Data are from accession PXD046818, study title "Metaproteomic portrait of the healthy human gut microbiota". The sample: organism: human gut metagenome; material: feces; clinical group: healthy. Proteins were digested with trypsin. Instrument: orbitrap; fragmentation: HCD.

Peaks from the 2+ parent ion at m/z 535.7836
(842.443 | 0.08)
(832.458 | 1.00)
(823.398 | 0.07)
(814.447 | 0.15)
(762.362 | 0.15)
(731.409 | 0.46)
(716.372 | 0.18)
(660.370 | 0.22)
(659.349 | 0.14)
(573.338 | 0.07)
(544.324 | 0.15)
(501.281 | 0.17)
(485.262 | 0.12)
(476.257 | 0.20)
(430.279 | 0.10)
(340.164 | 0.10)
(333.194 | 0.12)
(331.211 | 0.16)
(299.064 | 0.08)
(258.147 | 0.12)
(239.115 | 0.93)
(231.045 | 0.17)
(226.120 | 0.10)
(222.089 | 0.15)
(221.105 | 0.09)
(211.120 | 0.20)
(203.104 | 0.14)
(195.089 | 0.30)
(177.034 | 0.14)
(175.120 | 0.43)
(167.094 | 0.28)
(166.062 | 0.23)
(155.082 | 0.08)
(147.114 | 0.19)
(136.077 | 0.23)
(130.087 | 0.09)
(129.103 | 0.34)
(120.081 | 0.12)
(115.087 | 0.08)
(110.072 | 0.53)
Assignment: THTASGLVER [99%]
Modified residues: none
Elemental formula: C44H75N15O16
Theoretical neutral mass: 1069.5516 Da
Bond coverage: 6 of 9
Identified fragments:
(842.443 | 0.08) = unknown
(832.458 | 1.00) = y8
(823.398 | 0.07) = unknown
(814.447 | 0.15) = y8-H2O
(762.362 | 0.15) = unknown
(731.409 | 0.46) = y7
(716.372 | 0.18) = unknown
(660.370 | 0.22) = y6
(659.349 | 0.14) = unknown
(573.338 | 0.07) = y5
(544.324 | 0.15) = unknown
(501.281 | 0.17) = unknown
(485.262 | 0.12) = y9++
(476.257 | 0.20) = y9-H2O++
(430.279 | 0.10) = unknown
(340.164 | 0.10) = b3
(333.194 | 0.12) = unknown
(331.211 | 0.16) = unknown
(299.064 | 0.08) = unknown
(258.147 | 0.12) = int(SGL)
(239.115 | 0.93) = b2
(231.045 | 0.17) = unknown
(226.120 | 0.10) = unknown
(222.089 | 0.15) = unknown
(221.105 | 0.09) = b2-H2O
(211.120 | 0.20) = a2
(203.104 | 0.14) = unknown
(195.089 | 0.30) = unknown
(177.034 | 0.14) = unknown
(175.120 | 0.43) = y1
(167.094 | 0.28) = unknown
(166.062 | 0.23) = unknown
(155.082 | 0.08) = unknown
(147.114 | 0.19) = unknown
(136.077 | 0.23) = unknown
(130.087 | 0.09) = unknown
(129.103 | 0.34) = unknown
(120.081 | 0.12) = unknown
(115.087 | 0.08) = unknown
(110.072 | 0.53) = Imm-H